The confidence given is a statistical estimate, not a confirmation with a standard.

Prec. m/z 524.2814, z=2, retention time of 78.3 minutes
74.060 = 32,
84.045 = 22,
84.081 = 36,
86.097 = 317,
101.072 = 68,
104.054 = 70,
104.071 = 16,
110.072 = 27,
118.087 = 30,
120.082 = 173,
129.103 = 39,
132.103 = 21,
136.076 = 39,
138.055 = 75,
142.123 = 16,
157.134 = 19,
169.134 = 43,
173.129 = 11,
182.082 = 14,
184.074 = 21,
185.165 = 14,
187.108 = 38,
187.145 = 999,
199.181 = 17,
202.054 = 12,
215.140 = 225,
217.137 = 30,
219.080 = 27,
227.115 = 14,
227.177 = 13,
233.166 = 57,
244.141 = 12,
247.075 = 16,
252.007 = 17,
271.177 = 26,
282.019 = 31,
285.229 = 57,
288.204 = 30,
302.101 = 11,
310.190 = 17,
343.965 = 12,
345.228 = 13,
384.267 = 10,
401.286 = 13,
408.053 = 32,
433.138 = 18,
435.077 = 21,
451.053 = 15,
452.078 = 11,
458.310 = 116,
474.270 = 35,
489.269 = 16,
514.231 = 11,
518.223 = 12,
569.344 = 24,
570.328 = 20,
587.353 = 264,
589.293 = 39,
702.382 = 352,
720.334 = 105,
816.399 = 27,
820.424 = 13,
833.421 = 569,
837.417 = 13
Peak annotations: 132.103: y1 +L, 288.204: y2 +R, 401.286: y3 +L, 458.310: y4 +G, 587.353: y5 +E, 702.382: y6 +D, 833.421: y7 +M, 215.140: b2 +TL, 271.177: y2-NH3, 569.344: y5-H2O, 570.328: y5-NH3, 816.399: y7-NH3, 74.060: a1, 187.145: a2, 219.080: internal-MD-CO, 247.075: internal-MD, 302.101: internal-DEG, 433.138: internal-MDEG, 84.045: E-H2O immonium, 86.097: L/I immonium, 104.054: M immonium
Hits: {"TLMDEGLRL": "almost certain, 99%"}
Mods: none
Theoretical neutral mass: 1046.5430 Da
Matched intensity: 71%
Bonds covered: 7 of 8
Protein match: NGFI-A-binding protein 2 (NAB2, Q15742)

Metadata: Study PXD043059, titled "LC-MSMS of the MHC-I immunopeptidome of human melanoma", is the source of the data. The material is from Homo sapiens. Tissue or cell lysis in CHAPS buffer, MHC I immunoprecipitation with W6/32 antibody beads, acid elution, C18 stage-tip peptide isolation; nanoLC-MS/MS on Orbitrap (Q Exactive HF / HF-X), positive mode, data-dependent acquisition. Sample conditions: extract: MHC class I immunoprecipitated peptides. No enzymatic digestion preceded the measurement of these peptides.